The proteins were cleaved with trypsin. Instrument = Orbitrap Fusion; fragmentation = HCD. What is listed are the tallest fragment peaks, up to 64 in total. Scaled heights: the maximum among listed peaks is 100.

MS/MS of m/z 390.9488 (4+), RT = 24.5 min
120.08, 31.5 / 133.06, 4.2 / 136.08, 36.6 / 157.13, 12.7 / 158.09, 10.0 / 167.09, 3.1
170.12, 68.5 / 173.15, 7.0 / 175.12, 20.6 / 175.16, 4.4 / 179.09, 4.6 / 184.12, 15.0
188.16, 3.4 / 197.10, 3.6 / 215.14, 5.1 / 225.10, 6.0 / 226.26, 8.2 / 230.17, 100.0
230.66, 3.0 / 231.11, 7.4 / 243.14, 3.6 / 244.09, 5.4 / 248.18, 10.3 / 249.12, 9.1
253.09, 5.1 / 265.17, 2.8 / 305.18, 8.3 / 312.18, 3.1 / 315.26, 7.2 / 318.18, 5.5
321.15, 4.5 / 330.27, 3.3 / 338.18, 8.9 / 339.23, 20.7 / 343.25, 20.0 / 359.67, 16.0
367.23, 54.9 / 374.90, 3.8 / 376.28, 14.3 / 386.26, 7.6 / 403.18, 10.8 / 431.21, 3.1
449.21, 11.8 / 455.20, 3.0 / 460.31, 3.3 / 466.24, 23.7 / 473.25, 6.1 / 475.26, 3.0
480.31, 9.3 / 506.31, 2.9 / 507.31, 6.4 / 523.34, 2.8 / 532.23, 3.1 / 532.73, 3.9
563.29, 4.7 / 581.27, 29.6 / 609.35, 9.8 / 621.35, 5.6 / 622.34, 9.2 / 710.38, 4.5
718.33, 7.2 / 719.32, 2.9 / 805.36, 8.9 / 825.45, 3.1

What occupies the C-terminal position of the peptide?
The residue is arginine (R).

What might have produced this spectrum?
[TMT6plex]-HLEFSHDQYR
Est. probability: 0.99
Alternatives: -

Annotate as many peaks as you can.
[(175.12, "y1"), (338.18, "y2"), (466.24, "y3"), (581.27, "y4"), (718.33, "y5"), (359.67, "y5²⁺"), (805.36, "y6"), (403.18, "y6²⁺"), (367.23, "b1"), (184.12, "b1²⁺"), (480.31, "b2"), (609.35, "b3"), (305.18, "b3²⁺"), (158.09, "y1-NH3"), (321.15, "y2-NH3"), (449.21, "y3-NH3"), (532.23, "y8-H2O²⁺"), (532.73, "y8-NH3²⁺"), (825.45, "b5-H2O"), (339.23, "a1"), (197.10, "SH-CO internal"), (225.10, "SH internal"), (244.09, "DQ internal"), (253.09, "HD internal"), (120.08, "F immonium"), (136.08, "Y immonium"), (230.17, "whole tag")]

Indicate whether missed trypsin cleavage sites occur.
No missed cleavages.

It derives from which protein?
N-acetylneuraminate-9-phosphate synthase (NANS, Q9NR45), residues 87 to 96.

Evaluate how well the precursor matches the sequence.
A theoretical m/z of 390.9494 puts the error at -1.5 ppm.